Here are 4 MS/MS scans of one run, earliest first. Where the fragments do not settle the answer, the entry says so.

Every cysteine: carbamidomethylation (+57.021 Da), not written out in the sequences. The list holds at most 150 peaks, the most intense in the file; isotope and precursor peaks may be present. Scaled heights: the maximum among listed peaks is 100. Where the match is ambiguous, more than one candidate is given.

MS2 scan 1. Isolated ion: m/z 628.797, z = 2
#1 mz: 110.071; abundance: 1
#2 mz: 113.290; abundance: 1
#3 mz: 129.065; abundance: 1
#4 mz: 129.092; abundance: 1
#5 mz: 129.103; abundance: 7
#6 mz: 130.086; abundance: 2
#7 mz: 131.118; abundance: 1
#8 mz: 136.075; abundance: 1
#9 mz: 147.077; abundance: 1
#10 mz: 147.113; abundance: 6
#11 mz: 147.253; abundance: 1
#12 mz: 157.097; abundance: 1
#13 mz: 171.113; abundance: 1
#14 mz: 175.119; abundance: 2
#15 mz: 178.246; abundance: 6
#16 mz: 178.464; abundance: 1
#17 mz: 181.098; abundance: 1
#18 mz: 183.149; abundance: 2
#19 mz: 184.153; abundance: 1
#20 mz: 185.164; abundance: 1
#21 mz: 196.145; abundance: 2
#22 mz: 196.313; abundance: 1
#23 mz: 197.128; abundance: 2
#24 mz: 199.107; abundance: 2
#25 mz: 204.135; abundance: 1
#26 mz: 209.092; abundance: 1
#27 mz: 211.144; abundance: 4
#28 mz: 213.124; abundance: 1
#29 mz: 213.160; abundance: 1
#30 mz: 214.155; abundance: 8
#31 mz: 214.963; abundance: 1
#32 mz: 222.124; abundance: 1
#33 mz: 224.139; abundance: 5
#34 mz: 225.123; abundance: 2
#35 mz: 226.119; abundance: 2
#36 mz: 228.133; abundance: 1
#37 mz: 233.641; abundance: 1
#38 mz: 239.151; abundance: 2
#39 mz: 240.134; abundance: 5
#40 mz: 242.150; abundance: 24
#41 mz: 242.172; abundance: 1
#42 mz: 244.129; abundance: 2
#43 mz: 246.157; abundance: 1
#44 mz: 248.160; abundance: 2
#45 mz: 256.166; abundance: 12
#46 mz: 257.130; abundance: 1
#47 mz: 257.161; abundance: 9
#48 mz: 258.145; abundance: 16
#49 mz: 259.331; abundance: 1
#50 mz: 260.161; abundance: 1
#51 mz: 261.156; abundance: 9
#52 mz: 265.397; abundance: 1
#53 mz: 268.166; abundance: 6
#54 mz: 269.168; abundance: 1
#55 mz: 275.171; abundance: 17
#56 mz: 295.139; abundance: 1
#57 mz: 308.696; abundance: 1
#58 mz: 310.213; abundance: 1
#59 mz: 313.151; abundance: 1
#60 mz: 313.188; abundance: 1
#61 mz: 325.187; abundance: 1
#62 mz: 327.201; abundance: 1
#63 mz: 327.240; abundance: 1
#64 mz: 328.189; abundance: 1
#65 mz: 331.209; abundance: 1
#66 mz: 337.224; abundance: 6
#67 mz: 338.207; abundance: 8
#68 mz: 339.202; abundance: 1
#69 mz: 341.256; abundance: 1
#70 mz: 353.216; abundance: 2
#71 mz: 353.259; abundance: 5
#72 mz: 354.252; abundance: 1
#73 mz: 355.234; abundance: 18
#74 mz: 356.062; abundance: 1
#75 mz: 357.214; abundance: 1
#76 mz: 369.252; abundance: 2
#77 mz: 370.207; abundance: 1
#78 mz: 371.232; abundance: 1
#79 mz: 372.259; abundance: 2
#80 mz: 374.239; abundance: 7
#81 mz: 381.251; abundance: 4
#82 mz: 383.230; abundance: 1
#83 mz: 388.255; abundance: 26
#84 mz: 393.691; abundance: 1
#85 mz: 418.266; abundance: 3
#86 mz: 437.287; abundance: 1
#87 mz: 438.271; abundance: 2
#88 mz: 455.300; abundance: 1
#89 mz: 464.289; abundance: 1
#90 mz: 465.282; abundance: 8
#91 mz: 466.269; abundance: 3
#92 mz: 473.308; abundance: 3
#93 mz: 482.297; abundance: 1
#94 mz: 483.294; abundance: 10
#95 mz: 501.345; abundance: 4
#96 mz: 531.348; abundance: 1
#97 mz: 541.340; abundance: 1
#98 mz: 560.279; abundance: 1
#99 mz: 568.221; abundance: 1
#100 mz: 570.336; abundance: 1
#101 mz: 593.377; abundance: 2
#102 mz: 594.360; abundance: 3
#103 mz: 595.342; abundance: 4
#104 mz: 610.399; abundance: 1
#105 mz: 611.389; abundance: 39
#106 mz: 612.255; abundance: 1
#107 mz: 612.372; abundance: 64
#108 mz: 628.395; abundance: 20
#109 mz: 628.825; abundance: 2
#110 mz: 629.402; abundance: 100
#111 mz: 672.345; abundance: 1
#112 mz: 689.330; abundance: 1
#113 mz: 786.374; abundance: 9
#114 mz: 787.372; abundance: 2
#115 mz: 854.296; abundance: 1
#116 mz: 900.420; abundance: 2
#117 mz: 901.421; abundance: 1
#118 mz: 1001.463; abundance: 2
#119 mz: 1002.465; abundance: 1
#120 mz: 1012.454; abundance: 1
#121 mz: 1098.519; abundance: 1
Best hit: GTPTNPEGQEAR
How sure: 90%
Formula: C50H81N17O21; Monoisotopic mass: 1255.5793 Da; Intensity explained: 4%
Fragment matches: 175.12 y1, 228.13 a3, 246.16 y2, 393.69 y7^2, 560.28 y5, 689.33 y6, 786.37 y7, 787.37 y7 isotope, 900.42 y8, 901.42 y8 isotope, 1001.46 y9, 1002.47 y9 isotope, 1098.52 y10

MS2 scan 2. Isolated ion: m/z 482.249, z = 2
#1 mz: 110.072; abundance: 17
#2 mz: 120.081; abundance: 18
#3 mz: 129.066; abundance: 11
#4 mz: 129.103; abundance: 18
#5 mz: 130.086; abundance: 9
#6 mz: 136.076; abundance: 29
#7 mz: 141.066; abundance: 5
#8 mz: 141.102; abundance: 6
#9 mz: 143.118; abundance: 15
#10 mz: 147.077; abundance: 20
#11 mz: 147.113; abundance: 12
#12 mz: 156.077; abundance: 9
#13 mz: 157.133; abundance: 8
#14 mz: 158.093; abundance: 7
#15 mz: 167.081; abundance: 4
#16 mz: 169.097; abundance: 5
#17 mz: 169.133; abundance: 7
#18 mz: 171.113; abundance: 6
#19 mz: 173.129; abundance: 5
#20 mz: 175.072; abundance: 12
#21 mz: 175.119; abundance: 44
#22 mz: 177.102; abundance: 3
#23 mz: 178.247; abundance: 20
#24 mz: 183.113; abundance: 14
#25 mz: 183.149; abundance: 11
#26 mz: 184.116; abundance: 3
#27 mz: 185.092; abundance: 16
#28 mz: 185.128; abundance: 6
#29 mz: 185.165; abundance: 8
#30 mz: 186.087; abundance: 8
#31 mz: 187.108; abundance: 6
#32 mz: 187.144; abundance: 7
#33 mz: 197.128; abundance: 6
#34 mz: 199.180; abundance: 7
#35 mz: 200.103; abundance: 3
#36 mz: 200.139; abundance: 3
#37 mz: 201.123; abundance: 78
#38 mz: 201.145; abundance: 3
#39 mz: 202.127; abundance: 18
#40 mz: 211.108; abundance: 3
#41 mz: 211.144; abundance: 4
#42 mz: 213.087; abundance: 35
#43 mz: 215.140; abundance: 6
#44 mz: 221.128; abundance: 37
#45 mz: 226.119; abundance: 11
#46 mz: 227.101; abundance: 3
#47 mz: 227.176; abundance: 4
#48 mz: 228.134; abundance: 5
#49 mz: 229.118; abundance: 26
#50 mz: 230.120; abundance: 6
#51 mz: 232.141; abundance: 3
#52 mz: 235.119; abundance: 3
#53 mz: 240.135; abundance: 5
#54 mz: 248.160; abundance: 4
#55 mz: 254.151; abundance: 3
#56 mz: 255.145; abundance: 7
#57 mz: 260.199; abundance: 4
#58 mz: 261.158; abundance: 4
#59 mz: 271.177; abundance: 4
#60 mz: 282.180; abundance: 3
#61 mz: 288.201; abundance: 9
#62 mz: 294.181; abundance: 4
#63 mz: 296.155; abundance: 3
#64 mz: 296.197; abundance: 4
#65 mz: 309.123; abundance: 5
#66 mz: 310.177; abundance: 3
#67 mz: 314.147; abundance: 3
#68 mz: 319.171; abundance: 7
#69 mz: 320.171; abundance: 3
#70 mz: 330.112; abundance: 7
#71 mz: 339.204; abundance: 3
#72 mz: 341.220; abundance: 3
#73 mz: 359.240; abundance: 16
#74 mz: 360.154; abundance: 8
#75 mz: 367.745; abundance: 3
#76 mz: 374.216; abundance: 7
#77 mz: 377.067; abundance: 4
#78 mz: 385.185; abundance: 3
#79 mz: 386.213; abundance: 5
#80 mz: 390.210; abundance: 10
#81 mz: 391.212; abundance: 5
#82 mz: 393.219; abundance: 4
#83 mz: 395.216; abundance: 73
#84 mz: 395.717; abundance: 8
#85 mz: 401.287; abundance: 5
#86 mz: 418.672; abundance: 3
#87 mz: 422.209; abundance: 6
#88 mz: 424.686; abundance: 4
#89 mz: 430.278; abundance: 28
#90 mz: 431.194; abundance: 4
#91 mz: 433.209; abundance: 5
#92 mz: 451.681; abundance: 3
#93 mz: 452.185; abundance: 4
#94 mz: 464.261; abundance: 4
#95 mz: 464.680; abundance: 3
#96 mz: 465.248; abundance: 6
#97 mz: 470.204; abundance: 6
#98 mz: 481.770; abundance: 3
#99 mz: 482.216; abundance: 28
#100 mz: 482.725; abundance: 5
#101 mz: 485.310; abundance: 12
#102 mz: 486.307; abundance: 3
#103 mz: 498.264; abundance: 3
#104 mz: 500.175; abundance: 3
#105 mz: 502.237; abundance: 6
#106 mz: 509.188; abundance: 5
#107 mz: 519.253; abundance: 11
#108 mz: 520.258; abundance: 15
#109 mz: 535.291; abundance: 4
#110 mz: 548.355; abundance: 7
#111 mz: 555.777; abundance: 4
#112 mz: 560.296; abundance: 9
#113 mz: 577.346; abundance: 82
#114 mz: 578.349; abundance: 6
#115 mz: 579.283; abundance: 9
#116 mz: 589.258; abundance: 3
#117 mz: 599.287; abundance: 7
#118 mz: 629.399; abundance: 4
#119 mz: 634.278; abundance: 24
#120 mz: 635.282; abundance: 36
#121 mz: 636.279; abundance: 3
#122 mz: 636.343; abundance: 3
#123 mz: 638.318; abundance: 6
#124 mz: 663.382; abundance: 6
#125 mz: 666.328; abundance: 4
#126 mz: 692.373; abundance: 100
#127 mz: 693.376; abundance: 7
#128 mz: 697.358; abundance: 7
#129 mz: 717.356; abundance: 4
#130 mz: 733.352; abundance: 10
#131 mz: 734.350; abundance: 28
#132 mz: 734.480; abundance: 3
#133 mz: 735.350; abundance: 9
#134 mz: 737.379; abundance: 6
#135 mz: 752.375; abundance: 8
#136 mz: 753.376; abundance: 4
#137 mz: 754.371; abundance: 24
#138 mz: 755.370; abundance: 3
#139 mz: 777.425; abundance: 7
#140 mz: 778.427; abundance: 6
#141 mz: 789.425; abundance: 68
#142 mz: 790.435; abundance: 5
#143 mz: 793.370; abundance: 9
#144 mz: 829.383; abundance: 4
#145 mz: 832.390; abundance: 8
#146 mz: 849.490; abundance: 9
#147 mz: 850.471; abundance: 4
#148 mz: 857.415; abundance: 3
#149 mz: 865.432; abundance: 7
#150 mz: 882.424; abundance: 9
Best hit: SSPDFAALR
How sure: 99%
Formula: C42H66N12O14; Monoisotopic mass: 962.4821 Da; Intensity explained: 33%
Fragment matches: 120.08 immonium F, 147.08 a2, 158.09 y1-NH3, 175.07 b2, 175.12 y1, 271.18 y2-NH3, 288.20 y2, 359.24 y3, 360.15 int. PDF, 386.21 y7-H2O^2, 395.22 y7^2, 395.72 y7^2 isotope, 430.28 y4, 431.19 int. PDFA, 577.35 y5, 578.35 y5 isotope, 692.37 y6, 693.38 y6 isotope, 789.43 y7, 790.44 y7 isotope
Likely co-fragmented peptide: TFSDIQGHWAQR, charge 3, m/z 482.57; its peaks: 374.22 y3, 560.30 y4, 697.36 y5, 754.37 y6

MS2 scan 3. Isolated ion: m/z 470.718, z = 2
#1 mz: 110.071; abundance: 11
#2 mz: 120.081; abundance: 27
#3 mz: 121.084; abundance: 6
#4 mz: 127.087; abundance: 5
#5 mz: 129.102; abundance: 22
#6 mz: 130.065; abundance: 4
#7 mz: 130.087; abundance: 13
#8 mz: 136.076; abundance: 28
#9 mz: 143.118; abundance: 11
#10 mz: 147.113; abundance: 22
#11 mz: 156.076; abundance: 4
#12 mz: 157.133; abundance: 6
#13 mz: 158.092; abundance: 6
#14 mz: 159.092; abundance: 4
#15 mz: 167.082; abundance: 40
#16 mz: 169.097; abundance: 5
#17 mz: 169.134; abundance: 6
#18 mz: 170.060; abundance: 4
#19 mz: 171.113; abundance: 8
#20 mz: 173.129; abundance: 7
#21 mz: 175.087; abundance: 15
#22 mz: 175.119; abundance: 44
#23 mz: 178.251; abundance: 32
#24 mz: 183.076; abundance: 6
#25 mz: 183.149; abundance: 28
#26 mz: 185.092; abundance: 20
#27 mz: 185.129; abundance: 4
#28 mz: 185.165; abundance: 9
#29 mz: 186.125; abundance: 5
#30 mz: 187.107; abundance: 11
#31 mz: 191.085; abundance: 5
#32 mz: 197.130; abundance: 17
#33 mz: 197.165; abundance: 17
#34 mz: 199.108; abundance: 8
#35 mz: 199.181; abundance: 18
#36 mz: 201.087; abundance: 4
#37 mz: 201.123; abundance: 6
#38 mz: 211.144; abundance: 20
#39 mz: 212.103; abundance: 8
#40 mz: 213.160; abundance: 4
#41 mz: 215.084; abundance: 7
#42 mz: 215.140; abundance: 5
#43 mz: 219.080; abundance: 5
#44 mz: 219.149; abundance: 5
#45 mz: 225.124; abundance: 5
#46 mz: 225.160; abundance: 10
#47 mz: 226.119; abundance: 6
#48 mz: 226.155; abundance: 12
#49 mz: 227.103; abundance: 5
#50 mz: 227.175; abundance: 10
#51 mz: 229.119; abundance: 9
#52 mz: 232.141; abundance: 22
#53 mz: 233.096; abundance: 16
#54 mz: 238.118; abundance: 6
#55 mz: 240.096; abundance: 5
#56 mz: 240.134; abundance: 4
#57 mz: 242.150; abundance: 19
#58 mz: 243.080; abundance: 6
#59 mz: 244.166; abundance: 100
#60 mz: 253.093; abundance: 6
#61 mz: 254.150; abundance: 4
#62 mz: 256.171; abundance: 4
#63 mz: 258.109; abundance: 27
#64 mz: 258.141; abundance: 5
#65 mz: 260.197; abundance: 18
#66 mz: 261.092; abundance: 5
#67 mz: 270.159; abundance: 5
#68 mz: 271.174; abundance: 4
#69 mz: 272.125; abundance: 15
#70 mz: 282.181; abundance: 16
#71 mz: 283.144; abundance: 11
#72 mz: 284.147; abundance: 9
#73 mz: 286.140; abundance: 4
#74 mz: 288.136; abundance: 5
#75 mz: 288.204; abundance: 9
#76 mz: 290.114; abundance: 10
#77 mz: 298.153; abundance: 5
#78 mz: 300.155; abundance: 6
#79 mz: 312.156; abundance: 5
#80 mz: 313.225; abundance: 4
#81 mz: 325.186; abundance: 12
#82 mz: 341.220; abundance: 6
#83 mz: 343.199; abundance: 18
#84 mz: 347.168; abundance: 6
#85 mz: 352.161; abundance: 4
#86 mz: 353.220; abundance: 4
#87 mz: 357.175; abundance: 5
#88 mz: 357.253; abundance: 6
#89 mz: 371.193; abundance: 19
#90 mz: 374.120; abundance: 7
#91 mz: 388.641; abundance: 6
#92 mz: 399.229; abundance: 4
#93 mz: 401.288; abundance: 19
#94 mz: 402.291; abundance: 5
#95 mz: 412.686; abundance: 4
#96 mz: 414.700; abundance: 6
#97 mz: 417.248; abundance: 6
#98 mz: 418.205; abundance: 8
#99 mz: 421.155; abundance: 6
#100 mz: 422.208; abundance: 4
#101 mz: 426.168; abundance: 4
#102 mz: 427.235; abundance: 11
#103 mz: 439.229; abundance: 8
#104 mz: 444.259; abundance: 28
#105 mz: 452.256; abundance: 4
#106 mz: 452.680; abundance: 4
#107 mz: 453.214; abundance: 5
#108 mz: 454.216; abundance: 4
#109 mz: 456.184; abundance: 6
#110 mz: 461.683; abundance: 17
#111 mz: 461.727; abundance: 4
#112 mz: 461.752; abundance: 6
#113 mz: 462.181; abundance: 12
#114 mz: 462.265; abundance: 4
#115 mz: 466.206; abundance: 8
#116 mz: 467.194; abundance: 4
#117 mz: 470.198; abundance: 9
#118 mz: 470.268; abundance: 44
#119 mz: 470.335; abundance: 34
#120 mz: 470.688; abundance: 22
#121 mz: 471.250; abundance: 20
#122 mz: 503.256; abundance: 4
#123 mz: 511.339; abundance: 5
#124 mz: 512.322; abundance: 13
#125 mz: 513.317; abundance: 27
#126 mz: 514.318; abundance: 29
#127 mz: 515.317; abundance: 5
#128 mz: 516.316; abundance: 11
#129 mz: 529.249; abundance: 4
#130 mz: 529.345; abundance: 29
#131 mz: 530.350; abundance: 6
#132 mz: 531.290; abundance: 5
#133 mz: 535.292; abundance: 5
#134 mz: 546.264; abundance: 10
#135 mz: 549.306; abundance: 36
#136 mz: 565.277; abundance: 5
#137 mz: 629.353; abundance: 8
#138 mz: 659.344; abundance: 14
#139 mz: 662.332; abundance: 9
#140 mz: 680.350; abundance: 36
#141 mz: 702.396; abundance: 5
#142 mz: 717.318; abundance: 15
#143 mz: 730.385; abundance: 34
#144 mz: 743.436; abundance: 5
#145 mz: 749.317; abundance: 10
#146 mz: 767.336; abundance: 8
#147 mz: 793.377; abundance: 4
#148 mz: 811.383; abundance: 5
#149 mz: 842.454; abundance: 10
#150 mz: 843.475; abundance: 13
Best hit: EMMSW[Oxidation]LK
How sure: 70%
Next best: EMM[Oxidation]SWLK [20%]
Fragment matches, taking the likeliest candidate: 129.10 y1-H2O, 130.09 y1-NH3, 147.11 y1, 159.09 immonium W, 233.10 a2, 243.08 b2-H2O, 260.20 y2, 261.09 b2, 374.12 b3-H2O, 444.26 y3-H2O, 462.27 y3, 531.29 y4-H2O, 549.31 y4, 662.33 y5-H2O, 680.35 y5, 793.38 y6-H2O, 811.38 y6
Likely co-fragmented peptide: NVHDVDSLQLIR, charge 3, m/z 470.26; its peaks: 175.12 y1, 288.20 y2, 401.29 y3, 466.21 b4, 529.35 y4, 565.28 b5, 767.34 b7

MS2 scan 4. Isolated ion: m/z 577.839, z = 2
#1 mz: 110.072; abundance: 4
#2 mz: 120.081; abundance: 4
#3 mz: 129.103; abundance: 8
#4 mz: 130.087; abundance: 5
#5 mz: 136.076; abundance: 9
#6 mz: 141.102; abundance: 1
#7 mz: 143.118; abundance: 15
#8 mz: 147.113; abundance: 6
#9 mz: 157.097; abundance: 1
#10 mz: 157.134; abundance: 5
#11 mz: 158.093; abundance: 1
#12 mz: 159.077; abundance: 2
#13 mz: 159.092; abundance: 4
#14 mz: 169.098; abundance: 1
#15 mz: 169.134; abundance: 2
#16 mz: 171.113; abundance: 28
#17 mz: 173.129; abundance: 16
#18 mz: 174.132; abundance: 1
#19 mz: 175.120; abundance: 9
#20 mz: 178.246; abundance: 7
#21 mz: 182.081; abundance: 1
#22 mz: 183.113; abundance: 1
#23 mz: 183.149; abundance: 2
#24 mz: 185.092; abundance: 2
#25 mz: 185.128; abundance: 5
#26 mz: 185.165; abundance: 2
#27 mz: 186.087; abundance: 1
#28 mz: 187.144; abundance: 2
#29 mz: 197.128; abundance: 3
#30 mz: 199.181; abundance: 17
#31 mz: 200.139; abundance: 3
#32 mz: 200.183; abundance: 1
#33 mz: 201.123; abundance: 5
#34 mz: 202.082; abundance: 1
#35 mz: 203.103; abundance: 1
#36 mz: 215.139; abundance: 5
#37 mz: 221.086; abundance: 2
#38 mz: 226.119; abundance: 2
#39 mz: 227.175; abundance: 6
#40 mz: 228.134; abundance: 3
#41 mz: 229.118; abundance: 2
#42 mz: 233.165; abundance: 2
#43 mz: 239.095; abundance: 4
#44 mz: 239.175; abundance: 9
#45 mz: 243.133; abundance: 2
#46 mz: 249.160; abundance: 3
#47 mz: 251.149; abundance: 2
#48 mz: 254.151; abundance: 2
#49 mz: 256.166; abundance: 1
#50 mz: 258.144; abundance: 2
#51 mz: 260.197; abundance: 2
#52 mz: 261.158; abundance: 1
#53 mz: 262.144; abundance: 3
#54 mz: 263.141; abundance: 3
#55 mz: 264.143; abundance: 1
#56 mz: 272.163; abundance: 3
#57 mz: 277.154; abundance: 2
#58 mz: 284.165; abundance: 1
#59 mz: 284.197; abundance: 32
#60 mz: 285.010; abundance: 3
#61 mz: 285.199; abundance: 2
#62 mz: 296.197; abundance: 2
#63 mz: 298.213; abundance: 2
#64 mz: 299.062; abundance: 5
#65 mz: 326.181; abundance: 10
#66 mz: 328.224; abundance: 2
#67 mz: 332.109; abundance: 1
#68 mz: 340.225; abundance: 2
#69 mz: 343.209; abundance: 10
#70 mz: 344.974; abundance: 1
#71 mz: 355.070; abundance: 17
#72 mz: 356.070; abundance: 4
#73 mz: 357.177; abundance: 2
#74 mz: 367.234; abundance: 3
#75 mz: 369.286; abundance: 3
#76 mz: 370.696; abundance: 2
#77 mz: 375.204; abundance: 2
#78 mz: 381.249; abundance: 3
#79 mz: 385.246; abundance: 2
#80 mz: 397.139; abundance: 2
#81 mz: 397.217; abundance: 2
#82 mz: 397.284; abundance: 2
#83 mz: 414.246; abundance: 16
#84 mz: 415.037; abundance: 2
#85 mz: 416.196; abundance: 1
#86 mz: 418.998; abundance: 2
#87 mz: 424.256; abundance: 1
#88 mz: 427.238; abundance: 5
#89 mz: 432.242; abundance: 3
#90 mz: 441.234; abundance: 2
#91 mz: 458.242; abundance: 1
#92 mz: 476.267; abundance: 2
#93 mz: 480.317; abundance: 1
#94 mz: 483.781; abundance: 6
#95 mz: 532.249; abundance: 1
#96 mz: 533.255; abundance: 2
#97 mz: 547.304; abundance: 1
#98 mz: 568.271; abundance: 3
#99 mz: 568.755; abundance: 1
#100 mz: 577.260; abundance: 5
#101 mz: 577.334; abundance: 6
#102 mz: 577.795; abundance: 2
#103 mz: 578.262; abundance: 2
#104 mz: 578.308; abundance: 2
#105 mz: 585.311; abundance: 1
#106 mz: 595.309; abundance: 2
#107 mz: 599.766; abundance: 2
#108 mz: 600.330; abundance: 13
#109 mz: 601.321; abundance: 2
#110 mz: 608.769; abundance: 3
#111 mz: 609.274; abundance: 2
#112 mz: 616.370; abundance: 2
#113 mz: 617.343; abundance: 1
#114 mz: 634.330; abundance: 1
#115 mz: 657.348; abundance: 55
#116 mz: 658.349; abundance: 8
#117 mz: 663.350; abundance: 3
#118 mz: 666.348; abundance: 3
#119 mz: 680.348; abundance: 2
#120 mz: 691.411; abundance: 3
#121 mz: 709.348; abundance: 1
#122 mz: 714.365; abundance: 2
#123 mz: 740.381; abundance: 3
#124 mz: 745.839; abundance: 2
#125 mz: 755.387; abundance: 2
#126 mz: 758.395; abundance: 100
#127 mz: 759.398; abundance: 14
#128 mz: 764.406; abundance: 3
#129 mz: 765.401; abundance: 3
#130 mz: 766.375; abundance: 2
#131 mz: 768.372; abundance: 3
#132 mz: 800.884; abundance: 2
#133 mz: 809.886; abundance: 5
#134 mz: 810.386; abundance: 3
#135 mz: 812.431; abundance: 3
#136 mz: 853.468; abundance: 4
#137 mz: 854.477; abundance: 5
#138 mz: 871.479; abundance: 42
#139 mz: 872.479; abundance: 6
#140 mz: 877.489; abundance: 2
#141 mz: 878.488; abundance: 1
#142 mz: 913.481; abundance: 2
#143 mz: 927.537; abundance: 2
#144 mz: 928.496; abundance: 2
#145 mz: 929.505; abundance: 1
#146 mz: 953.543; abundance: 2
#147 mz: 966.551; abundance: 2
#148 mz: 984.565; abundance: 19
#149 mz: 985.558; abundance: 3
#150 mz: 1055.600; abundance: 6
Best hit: VALLTGWAPAR
How sure: 99%
Formula: C54H87N15O13; Monoisotopic mass: 1153.6608 Da; Intensity explained: 62%
Fragment matches: 141.10 int. AP-CO, 143.12 a2, 157.13 int. AL-CO, 158.09 y1-NH3, 159.08 int. TG, 159.09 immonium W, 169.10 int. AP, 171.11 b2, 175.12 y1, 185.13 int. AL, 187.14 int. LT-CO, 197.13 int. LT-H2O, 199.18 int. LL-CO, 200.18 int. LL-CO isotope, 215.14 int. LT, 227.18 int. LL, 254.15 int. LTG-H2O, 272.16 int. LTG, 284.20 b3, 285.20 b3 isotope, 298.21 int. ALL, 326.18 y3-NH3, 328.22 int. LLT, 343.21 y3, 369.29 a4, 370.70 y7-H2O^2, 385.25 int. LLTG, 397.22 y4-NH3, 397.28 b4, 414.25 y4, 416.20 int. TGWA, 427.24 y8-H2O^2, 458.24 int. LTGW, 480.32 b5-H2O, 483.78 y9-H2O^2, 600.33 y5, 657.35 y6, 658.35 y6 isotope, 740.38 y7-H2O, 758.40 y7, 759.40 y7 isotope, 853.47 y8-H2O, 871.48 y8, 872.48 y8 isotope, 966.55 y9-H2O, 984.57 y9, 1055.60 y10

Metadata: This one is from Moorella thermoacetica ATCC 39073. The sample: strain: ATCC 39073. The peptides come from proteins digested with trypsin. Instrument: Orbitrap Fusion Lumos; fragmentation: HCD.